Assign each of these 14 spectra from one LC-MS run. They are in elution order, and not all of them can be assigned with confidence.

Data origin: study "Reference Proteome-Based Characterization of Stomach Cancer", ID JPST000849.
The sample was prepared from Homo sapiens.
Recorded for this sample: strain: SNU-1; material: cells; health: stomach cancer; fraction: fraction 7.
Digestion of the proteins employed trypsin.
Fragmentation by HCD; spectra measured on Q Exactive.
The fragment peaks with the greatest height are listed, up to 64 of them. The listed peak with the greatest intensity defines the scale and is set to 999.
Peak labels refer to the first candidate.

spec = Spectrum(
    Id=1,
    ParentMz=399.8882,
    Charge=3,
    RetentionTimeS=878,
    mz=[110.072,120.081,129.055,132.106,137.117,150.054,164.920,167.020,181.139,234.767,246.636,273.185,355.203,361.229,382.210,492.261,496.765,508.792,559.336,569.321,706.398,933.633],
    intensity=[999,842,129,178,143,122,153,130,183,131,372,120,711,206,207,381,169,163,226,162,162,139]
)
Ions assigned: imm. H 110.072 | imm. F 120.081 | y3 355.203 | y4 492.261 | y4^2 246.636 | b3 361.229 | y1 181.139 | b6 706.398
Proposed sequence: R[Label:13C(6)]PTPTFHSSR[Label:13C(6)] (99%)
Mods: a heavy SILAC label on R1 and a heavy SILAC label on R10; Chemical formula: C39[13C]12H80N18O15; Calculated monoisotopic mass: 1196.6453 Da; Cleavages seen: 4 of 9; Protein match: Microtubule-actin cross-linking factor 1, isoforms 6/7 (MACF1, O94854); Taxon: Homo sapiens; Observed mass: 1196.643 Da

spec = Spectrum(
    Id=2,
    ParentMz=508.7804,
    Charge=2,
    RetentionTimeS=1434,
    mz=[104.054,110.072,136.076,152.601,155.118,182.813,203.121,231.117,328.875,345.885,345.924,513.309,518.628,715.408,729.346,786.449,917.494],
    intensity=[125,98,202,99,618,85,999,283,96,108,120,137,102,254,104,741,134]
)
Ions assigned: a2 203.121 | y8 786.449 | b2 231.117 | y7 715.408 | y5 513.309 | y9 917.494 | imm. M 104.054
Proposed sequence: VMATTSASLK[Label:13C(6)15N(2)] (85%); or anything else (15%)
Mods: a heavy SILAC label on K10; Chemical formula: C36[13C]6H77N9[15N]2O15S; Calculated monoisotopic mass: 1015.5463 Da; Cleavages seen: 4 of 9; Protein match: CAP-Gly domain-containing linker protein 1 (CLIP1, P30622); Taxon: Homo sapiens; Observed mass: 1015.546 Da

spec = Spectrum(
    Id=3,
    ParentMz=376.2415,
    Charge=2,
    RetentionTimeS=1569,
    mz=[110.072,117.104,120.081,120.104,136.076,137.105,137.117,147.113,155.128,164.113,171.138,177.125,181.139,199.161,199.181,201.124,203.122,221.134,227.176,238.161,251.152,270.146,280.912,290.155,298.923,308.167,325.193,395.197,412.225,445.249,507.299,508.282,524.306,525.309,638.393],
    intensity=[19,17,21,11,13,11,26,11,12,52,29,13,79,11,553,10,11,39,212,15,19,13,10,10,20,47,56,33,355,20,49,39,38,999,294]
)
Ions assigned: y5 525.309 | a2 199.181 | y4 412.225 | y6 638.393 | b2 227.176 | y1 181.139 | y3 325.193 | y1-NH3 164.113 | y5-H2O 507.299 | y3-NH3 308.167 | y2-NH3 221.134 | y5-NH3 508.282 | y4-NH3 395.197 | y2 238.161 | int. LS 201.124
Proposed sequence: ILLSSGR[Label:13C(6)] (95%)
Mods: a heavy SILAC label on R7; Chemical formula: C26[13C]6H60N10O10; Calculated monoisotopic mass: 750.4695 Da; Cleavages seen: 6 of 6; Observed mass: 750.468 Da

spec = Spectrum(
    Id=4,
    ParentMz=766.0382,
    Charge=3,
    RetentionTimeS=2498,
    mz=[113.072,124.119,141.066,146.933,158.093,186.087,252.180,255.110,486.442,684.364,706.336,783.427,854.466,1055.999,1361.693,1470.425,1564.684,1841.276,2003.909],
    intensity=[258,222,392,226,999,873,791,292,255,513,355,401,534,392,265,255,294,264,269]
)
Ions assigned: a2 158.093 | b2 186.087 | y2 252.180 | y8 854.466 | y6 684.364 | y7 783.427 | y20^2 1055.999 | b3-H2O 255.110
Proposed sequence: NASMNTQHGTATEVAVETTTPK[Label:13C(6)15N(2)] (60%); or anything else (40%)
Observed mass: 2295.093 Da

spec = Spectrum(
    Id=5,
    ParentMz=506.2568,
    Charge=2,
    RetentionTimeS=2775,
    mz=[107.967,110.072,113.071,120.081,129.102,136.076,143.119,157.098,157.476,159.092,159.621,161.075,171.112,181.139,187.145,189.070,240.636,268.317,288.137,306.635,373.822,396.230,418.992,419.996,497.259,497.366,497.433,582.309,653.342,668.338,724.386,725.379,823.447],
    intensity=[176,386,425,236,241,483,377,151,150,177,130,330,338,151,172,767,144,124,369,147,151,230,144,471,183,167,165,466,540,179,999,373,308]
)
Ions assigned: y6 724.386 | b2 189.070 | y5 653.342 | y4 582.309 | int. VA-CO 143.119 | b3 288.137 | int. VA 171.112 | a2 161.075 | y7 823.447 | y3 396.230 | p-H2O^2 497.259 | imm. W 159.092 | y1 181.139
Proposed sequence: GMVAAWSQR[Label:13C(6)] (90%)
Mods: a heavy SILAC label on R9; Chemical formula: C37[13C]6H68N14O12S; Calculated monoisotopic mass: 1010.5063 Da; Cleavages seen: 6 of 8; Protein match: Ribosyldihydronicotinamide dehydrogenase [quinone] (NQO2, P16083); Taxon: Homo sapiens; Observed mass: 1010.499 Da

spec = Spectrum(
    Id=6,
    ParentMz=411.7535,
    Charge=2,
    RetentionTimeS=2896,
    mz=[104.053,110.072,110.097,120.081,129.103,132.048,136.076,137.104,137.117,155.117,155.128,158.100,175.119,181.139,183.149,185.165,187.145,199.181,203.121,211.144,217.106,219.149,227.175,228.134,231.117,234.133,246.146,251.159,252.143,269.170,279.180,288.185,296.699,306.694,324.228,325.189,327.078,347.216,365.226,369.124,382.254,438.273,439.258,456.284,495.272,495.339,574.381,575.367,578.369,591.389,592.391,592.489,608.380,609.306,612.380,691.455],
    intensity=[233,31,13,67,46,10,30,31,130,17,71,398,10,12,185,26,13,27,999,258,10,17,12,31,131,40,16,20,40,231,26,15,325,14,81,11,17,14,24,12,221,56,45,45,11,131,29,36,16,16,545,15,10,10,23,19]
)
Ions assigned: a2 203.121 | y5 592.391 | y5^2 296.699 | int. PL 211.144 | imm. M 104.053 | y2 269.170 | y3 382.254 | int. PL-CO 183.149 | b2 231.117 | y4 495.339 | y1-H2O 137.117 | int. PLL 324.228 | y1 155.128 | int. PLLN 438.273 | y2-NH3 252.143 | y5-NH3 575.367 | int. LN 228.134 | int. LL-CO 199.181 | y3-NH3 365.226 | y2-H2O 251.159 | y6 691.455 | y5-NH3^2 288.185 | int. LL 227.175
Proposed sequence: MVPLLNK[Label:13C(6)15N(2)] (99%)
Mods: a heavy SILAC label on K7; Chemical formula: C31[13C]6H67N7[15N]2O9S; Calculated monoisotopic mass: 821.4924 Da; Cleavages seen: 6 of 6; Protein match: Junction plakoglobin (JUP, P14923); Taxon: Homo sapiens; Observed mass: 821.492 Da

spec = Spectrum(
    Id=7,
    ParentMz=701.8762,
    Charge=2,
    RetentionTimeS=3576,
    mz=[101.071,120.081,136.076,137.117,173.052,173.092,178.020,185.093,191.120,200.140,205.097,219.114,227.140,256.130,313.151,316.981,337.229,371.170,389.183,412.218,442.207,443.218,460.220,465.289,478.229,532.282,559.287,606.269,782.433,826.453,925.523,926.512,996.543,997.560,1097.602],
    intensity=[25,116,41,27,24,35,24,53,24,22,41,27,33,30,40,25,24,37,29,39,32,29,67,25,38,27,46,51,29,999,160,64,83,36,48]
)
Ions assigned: y7 826.453 | y8 925.523 | imm. F 120.081 | b5-H2O 460.220 | y10 1097.602 | b6-H2O 559.287 | imm. Y 136.076 | b2 205.097 | b5 478.229 | int. TA 173.092 | b4-H2O 389.183 | y4 465.289 | imm. Q 101.071 | y3 337.229
Proposed sequence: FGTTAVPTYQVGR[Label:13C(6)] (99%)
Mods: a heavy SILAC label on R13; Chemical formula: C57[13C]6H97N17O19; Calculated monoisotopic mass: 1401.7348 Da; Cleavages seen: 6 of 12; Protein match: Pseudouridylate synthase 7 homolog (PUS7, Q96PZ0); Taxon: Homo sapiens; Observed mass: 1401.738 Da

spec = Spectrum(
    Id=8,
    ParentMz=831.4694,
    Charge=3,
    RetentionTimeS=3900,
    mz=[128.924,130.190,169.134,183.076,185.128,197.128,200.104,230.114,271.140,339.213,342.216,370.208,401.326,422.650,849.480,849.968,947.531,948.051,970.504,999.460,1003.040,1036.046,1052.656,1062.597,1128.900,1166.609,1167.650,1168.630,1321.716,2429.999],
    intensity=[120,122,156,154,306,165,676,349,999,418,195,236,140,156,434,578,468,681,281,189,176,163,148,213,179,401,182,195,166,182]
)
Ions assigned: b3 271.140 | b2 200.104 | y18^2 947.531 | y16^2 849.480 | y3 339.213 | y11 1166.609 | int. TQ 230.114 | int. LA 185.128 | y9 970.504 | b4 370.208 | a4 342.216 | y19-NH3^2 1003.040 | int. PV 197.128 | int. PV-CO 169.134 | b2-NH3 183.076
Proposed sequence: AQAVTQPVPLANK[Label:13C(6)15N(2)]PVPAQSTFPSK[Label:13C(6)15N(2)] (90%)
Mods: a heavy SILAC label on K13 and a heavy SILAC label on K24; Chemical formula: C100[13C]12H182N26[15N]4O33; Calculated monoisotopic mass: 2491.3770 Da; Cleavages seen: 8 of 23; Protein match: YLP motif-containing protein 1 (YLPM1, P49750); Taxon: Homo sapiens; Observed mass: 2491.386 Da

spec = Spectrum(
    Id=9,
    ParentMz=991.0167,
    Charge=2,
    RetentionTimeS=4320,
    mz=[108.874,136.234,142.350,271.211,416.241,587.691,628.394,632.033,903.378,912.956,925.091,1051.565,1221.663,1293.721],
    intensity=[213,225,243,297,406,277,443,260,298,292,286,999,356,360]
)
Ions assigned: y10 1051.565 | y5 628.394 | y3 416.241 | y12 1221.663 | y18^2 912.956
Proposed sequence: GVSSQETAGIGASAHLVNFK[Label:13C(6)15N(2)] (90%)
Mods: a heavy SILAC label on K20; Chemical formula: C79[13C]6H137N23[15N]2O29; Calculated monoisotopic mass: 1980.0156 Da; Cleavages seen: 5 of 19; Protein match: Nicotinamide phosphoribosyltransferase (NAMPT, P43490); Taxon: Homo sapiens; Observed mass: 1980.019 Da

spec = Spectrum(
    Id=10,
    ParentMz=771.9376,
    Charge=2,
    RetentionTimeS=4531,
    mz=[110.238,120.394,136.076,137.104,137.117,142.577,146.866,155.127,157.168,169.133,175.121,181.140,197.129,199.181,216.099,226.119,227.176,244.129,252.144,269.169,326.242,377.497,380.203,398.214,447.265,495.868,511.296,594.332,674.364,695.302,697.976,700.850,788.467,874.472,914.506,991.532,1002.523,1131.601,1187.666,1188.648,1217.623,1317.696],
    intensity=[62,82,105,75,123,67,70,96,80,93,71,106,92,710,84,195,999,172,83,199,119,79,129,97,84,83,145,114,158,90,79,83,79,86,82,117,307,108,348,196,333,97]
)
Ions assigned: b2 227.176 | a2 199.181 | y11 1217.623 | y9 1002.523 | y2 269.169 | y5 674.364 | y4 511.296 | y3-H2O 380.203 | y1-H2O 137.117 | b3 326.242 | imm. Y 136.076 | y3 398.214 | y1 155.127 | y7 874.472 | int. SQ 216.099 | y2-NH3 252.144
Proposed sequence: LLVSQGASIYIENK[Label:13C(6)15N(2)] (99%)
Mods: a heavy SILAC label on K14; Chemical formula: C63[13C]6H115N15[15N]2O22; Calculated monoisotopic mass: 1541.8545 Da; Cleavages seen: 9 of 13; Protein match: 26S proteasome non-ATPase regulatory subunit 10 (PSMD10, O75832); Taxon: Homo sapiens; Observed mass: 1541.861 Da

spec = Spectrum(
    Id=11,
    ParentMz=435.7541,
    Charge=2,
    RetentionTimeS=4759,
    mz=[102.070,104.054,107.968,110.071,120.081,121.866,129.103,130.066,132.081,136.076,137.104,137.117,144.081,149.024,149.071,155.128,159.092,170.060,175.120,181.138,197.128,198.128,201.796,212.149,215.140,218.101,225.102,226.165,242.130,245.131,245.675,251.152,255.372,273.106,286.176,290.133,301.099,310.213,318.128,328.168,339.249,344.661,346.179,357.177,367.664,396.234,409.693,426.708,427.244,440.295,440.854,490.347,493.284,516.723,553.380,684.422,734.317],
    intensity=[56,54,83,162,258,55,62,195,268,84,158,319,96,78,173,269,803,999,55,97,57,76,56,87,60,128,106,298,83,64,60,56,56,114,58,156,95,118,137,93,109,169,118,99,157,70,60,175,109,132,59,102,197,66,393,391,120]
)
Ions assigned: imm. W 159.092 | y5 553.380 | y6 684.422 | y1-H2O 137.117 | y2 226.165 | y1 155.128 | a2 290.133 | b2 318.128 | y4 440.295 | int. MLT 346.179 | y3 339.249 | p-NH3^2 427.244 | int. MLT-H2O 328.168 | int. TLA 286.176 | imm. M 104.054
Proposed sequence: WMLTLAK[Label:13C(6)15N(2)] (99%)
Mods: a heavy SILAC label on K7; Chemical formula: C35[13C]6H67N7[15N]2O9S; Calculated monoisotopic mass: 869.4924 Da; Cleavages seen: 6 of 6; Protein match: 2',3'-cyclic-nucleotide 3'-phosphodiesterase (CNP, P09543); Taxon: Homo sapiens; Observed mass: 869.494 Da

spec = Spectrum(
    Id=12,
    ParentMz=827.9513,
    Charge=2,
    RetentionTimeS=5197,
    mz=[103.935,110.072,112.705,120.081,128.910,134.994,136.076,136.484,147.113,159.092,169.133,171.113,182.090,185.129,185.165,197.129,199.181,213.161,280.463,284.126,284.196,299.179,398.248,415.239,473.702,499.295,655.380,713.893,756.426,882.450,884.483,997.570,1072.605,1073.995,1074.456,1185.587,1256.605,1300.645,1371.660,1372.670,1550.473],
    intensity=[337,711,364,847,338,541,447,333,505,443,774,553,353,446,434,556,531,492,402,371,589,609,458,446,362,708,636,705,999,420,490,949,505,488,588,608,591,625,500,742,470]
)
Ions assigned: y8 756.426 | y10 997.570 | y5 499.295 | y7 655.380 | y13 1300.645 | y3 299.179 | b3 284.196 | b2 171.113 | y9 884.483 | y4 398.248 | b9-NH3 882.450
Proposed sequence: LGIADGMLQTGVTVGSK[Label:13C(6)15N(2)] (99%)
Mods: a heavy SILAC label on K17; Chemical formula: C64[13C]6H123N17[15N]2O24S; Calculated monoisotopic mass: 1653.8851 Da; Cleavages seen: 10 of 16; Protein match: NAD(P)H oxidoreductase RTN4IP1, mitochondrial (RTN4IP1, Q8WWV3); Taxon: Homo sapiens; Observed mass: 1653.888 Da

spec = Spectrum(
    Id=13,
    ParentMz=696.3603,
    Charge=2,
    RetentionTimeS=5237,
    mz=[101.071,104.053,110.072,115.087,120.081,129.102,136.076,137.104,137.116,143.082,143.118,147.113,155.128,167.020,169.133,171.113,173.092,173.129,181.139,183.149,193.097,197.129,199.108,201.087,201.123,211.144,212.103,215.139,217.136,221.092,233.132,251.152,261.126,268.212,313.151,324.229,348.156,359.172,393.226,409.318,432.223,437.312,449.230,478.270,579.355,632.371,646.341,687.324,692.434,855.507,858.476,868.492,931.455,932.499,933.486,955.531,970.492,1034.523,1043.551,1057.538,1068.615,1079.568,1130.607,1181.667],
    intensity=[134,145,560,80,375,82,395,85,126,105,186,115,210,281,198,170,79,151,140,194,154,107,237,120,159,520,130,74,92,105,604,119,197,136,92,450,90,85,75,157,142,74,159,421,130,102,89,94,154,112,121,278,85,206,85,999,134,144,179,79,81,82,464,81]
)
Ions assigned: imm. F 120.081 | b2 199.108 | y1 155.128 | y8 932.499 | a2 171.113 | y3 449.230 | imm. M 104.053 | y1-H2O 137.116 | b3 313.151 | y9 1079.568
Proposed sequence: TPNFPSSVLFM[Oxidation]K[Label:13C(6)15N(2)] (55%); or anything else (45%)
Observed mass: 1390.706 Da

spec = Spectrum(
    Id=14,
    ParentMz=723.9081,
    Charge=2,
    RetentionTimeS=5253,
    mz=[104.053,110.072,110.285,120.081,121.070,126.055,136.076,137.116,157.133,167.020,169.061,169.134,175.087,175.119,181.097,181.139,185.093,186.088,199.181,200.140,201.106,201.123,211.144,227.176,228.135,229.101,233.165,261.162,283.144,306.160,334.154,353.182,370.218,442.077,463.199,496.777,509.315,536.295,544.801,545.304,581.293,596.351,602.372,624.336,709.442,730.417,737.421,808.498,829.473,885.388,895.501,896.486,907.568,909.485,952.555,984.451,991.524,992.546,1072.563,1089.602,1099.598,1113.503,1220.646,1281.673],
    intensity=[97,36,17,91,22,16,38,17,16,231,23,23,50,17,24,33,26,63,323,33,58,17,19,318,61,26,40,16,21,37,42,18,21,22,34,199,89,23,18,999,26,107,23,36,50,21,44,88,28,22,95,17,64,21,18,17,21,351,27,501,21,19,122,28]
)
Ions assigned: y10^2 545.304 | y10 1089.602 | y9 992.546 | a2 199.181 | b2 227.176 | y9^2 496.777 | y11 1220.646 | imm. M 104.053 | y8 895.501 | y4 509.315 | int. MP-CO 201.106 | y6 737.421 | y5 624.336 | y1 181.139 | y10-NH3 1072.563 | int. PPSALD 581.293 | int. MP 229.101 | int. PS 185.093 | y10-H2O^2 536.295 | int. PPSA 353.182 | int. LS 201.123
Proposed sequence: IIMPPSALDQLSR[Label:13C(6)] (99%)
Mods: a heavy SILAC label on R13; Chemical formula: C57[13C]6H109N17O19S; Calculated monoisotopic mass: 1445.8008 Da; Cleavages seen: 8 of 12; Protein match: Ubiquitin recognition factor in ER-associated degradation protein 1 (UFD1, Q92890); Taxon: Homo sapiens; Observed mass: 1445.802 Da